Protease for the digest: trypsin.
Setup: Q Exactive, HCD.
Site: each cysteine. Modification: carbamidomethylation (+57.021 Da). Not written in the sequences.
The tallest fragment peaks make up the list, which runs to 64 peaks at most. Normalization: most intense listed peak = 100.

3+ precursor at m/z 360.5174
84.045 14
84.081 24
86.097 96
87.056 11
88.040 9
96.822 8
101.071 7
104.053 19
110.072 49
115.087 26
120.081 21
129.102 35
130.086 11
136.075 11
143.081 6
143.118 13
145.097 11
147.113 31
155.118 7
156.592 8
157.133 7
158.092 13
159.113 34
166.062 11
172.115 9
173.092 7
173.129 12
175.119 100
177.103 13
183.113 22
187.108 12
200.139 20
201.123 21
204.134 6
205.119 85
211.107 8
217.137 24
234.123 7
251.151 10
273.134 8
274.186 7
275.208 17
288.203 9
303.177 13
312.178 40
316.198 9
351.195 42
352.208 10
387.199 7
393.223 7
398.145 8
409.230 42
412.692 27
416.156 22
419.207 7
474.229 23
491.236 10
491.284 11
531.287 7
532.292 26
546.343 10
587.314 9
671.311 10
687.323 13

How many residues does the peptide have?
Length: 9 residues.

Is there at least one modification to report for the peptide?
No modifications to list.

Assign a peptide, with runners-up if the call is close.
AAIHYDPHR, probability 98%

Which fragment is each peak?
86.097 [imm L/I], 88.040 [imm D], 110.072 [imm H], 115.087 [a2], 136.075 [imm Y], 143.081 [b2], 156.592 [y2++], 158.092 [y1-NH3], 175.119 [y1], 205.119 [y3++], 251.151 [IH internal], 312.178 [y2], 393.223 [b4], 409.230 [y3], 412.692 [y6++], 416.156 [HYD internal], 671.311 [b6], 687.323 [y5]

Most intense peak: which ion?
Identity of m/z 175.119: y1 - the last residue (R), charge 1+.

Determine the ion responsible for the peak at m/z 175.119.
m/z 175.119 corresponds to y1, i.e. the last residue (R), charge 1+.